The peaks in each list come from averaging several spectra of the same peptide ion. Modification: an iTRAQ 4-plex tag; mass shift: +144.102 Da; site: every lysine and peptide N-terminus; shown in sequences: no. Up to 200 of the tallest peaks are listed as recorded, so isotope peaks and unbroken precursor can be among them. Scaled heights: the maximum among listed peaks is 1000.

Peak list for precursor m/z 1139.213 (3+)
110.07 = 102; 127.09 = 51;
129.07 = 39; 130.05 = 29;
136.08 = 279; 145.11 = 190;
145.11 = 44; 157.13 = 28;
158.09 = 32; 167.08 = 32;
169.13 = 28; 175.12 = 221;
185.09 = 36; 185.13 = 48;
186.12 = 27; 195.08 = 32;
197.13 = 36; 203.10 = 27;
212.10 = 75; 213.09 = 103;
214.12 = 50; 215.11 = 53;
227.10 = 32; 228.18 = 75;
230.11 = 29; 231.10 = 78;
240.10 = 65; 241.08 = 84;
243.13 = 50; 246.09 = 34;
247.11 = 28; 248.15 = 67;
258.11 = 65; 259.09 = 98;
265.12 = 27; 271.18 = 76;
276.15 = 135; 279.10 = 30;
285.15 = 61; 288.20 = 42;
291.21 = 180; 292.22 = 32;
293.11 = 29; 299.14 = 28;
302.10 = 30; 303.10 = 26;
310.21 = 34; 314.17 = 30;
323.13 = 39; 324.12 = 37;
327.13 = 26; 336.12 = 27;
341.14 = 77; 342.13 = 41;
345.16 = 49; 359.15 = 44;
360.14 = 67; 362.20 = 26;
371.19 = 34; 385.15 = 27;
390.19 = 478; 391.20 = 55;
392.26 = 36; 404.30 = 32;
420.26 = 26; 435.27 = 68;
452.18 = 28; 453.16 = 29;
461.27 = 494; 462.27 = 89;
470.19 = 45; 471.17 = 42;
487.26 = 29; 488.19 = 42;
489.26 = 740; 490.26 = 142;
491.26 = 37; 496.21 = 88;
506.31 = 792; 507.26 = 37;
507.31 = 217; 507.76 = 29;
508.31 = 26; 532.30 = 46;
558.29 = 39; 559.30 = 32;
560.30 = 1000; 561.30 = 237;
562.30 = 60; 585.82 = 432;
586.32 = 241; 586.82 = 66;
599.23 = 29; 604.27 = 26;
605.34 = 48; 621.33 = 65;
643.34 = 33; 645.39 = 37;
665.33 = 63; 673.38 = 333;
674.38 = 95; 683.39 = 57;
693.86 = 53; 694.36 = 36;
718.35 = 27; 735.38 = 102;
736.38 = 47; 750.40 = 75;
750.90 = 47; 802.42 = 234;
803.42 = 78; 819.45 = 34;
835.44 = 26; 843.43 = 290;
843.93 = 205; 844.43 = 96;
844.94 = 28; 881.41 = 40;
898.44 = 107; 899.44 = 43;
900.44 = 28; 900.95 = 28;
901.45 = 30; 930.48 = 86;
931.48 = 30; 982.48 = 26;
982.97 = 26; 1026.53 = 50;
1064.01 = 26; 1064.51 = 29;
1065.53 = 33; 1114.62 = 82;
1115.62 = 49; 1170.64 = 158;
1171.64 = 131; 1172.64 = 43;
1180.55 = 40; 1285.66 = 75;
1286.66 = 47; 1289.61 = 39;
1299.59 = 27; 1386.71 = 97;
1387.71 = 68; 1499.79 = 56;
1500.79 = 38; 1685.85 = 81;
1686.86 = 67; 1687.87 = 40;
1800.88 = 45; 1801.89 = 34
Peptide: MNVALEQTEEYYDGELTDKYNDAFIR - near certain, 99%
Formula: C145[13C]6H227N35[15N]2O51S
Cleavages seen: 22 of 25
Stretches of unproven order: T8-E10, G14-E15
Peak labels: 136.08 -> immonium Y; 145.11 -> tag ion; 157.13 -> internal AL-28; 158.09 -> y1-17; 175.12 -> y1; 185.13 -> internal AL; 186.12 -> internal NV-28; 203.10 -> internal TE-28; 212.10 -> internal QT-18; 213.09 -> internal TE-18; 214.12 -> internal NV; 230.11 -> internal QT; 231.10 -> internal TE; 240.10 -> internal EQ-18; 241.08 -> internal EE-18; 243.13 -> internal LE; 248.15 -> a1; 258.11 -> internal EQ; 259.09 -> internal EE; 265.12 -> internal EY-28; 271.18 -> y2-17; 276.15 -> b1; 279.10 -> internal YD; 285.15 -> internal NVA; 288.20 -> y2; 293.11 -> internal EY; 299.14 -> internal YY-28; 302.10 -> internal DGE; 314.17 -> internal ALE; 327.13 -> internal YY; 336.12 -> internal YDG; 341.14 -> internal EQT-18; 342.13 -> internal TEE-18; 359.15 -> internal EQT; 360.14 -> internal TEE; 362.20 -> a2; 371.19 -> internal LEQ; 390.19 -> b2; 391.20 -> b2 iso1; 435.27 -> y3; 461.27 -> a3; 462.27 -> a3 iso1; 488.19 -> internal EQTE; 489.26 -> b3; 490.26 -> b3 iso1; 491.26 -> b3 iso2; 506.31 -> y4; 507.31 -> y4 iso1; 508.31 -> y4 iso2; 532.30 -> a4; 560.30 -> b4; 561.30 -> b4 iso1; 562.30 -> b4 iso2; 585.82 -> y8^2+; 586.32 -> y8^2+ iso1; 586.82 -> y8^2+ iso2; 621.33 -> y5; 643.34 -> y9^2+; 645.39 -> a5; 665.33 -> internal DKYN; 673.38 -> b5; 674.38 -> b5 iso1; 693.86 -> y10^2+; 694.36 -> y10^2+ iso1; 718.35 -> y6-17; 735.38 -> y6; 736.38 -> y6 iso1; 750.40 -> y11^2+; 750.90 -> y11^2+ iso1; 802.42 -> b6; 803.42 -> b6 iso1; 843.43 -> y13^2+; 843.93 -> y13^2+ iso1; 844.43 -> y13^2+ iso2; 844.94 -> y13^2+ iso3; 881.41 -> y7-17; 898.44 -> y7; 899.44 -> y7 iso1; 900.44 -> y7 iso2; 901.45 -> y7 iso3; 930.48 -> b7; 931.48 -> b7 iso1; 982.48 -> y15^2+; 982.97 -> y15^2+ iso1; 1064.01 -> y16^2+; 1064.51 -> y16^2+ iso1; 1170.64 -> y8; 1171.64 -> y8 iso1; 1172.64 -> y8 iso2; 1285.66 -> y9; 1286.66 -> y9 iso1; 1289.61 -> b10; 1386.71 -> y10; 1387.71 -> y10 iso1; 1499.79 -> y11; 1500.79 -> y11 iso1; 1685.85 -> y13; 1686.86 -> y13 iso1; 1687.87 -> y13 iso2; 1800.88 -> y14; 1801.89 -> y14 iso1

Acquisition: Biological source: Plasmodium falciparum. The fragmentation method was HCD.